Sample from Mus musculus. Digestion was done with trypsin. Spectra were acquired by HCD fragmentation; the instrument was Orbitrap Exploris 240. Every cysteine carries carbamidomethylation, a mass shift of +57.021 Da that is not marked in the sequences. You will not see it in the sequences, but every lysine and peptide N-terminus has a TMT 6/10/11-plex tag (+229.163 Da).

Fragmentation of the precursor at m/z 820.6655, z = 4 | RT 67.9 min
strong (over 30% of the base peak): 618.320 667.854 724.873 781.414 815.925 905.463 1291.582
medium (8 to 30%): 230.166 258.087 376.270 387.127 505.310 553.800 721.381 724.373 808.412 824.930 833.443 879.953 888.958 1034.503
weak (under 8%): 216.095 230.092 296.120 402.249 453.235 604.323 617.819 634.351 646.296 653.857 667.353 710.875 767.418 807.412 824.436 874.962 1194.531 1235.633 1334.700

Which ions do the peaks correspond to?
376.270 -> y1 +K | 505.310 -> y2 +E | 634.351 -> y3 +E | 721.381 -> y4 +S | 808.412 -> y5 +S | 905.463 -> y6 +P | 453.235 -> y6++ | 1034.503 -> y7 +E | 1194.531 -> y8 +C | 1291.582 -> y9 +P | 646.296 -> y9++ | 402.249 -> b3++ +TKD | 553.800 -> b6++ +SSE | 1235.633 -> b7 +E | 618.320 -> b7++ | 1334.700 -> b8 +V | 667.854 -> b8++ | 724.873 -> b9++ +N | 781.414 -> b10++ +L | 824.930 -> b11++ +S | 888.958 -> b12++ +Q | 815.925 -> b11-H2O++ | 879.953 -> b12-H2O++ | 216.095 -> internal SQ | 230.092 -> internal PC-CO | 258.087 -> internal PC | 387.127 -> internal PCE | 230.166 -> cleaved tag

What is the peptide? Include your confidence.
TKDSSEEVNLSQIVPCEPSSEEK
Posterior probability: 0.99

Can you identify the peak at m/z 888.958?
m/z 888.958 is labelled b12++, which refers to the first 12 residues (TKDSSEEVNLSQ), charge 2+.

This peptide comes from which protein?
Spartin (Spart, Q8R1X6), residues 394 to 416.

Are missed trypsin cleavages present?
1; cleavage was missed after K2.